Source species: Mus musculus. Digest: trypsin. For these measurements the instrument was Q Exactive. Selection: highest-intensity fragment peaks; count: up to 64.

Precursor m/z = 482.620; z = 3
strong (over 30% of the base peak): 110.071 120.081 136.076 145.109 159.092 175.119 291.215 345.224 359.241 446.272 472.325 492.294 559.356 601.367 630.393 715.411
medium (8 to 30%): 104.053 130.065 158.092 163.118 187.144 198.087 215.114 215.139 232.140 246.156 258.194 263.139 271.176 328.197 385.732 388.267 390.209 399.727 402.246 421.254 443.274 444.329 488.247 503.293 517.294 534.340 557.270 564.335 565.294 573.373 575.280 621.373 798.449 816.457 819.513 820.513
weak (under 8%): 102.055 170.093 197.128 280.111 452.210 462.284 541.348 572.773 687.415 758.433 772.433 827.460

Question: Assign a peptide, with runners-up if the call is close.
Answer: [iTRAQ4plex]-TLLENTAITIGR
Est. probability: 0.99

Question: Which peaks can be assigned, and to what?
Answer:
175.119	y1
232.140	y2
345.224	y3
446.272	y4
559.356	y5
630.393	y6
246.156	b1
359.241	b2
472.325	b3
601.367	b4
715.411	b5
816.457	b6
158.092	y1-NH3
215.114	y2-NH3
328.197	y3-NH3
541.348	y5-H2O
271.176	y5-H2O(2+)
798.449	b6-H2O
444.329	a3
573.373	a4
687.415	a5
187.144	internal IT-CO
197.128	internal IT-H2O
215.139	internal IT
102.055	immonium E
145.109	tag ion

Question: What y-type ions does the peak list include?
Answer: y1, y2, y3, y4, y5 and y6.

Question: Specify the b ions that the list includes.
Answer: b1, b2, b3, b4, b5 and b6.

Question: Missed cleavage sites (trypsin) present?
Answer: The peptide contains none.

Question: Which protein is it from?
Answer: Transportin-1 (Tnpo1, Q8BFY9), residues 774 to 785 (other genes whose proteins hold it: 1).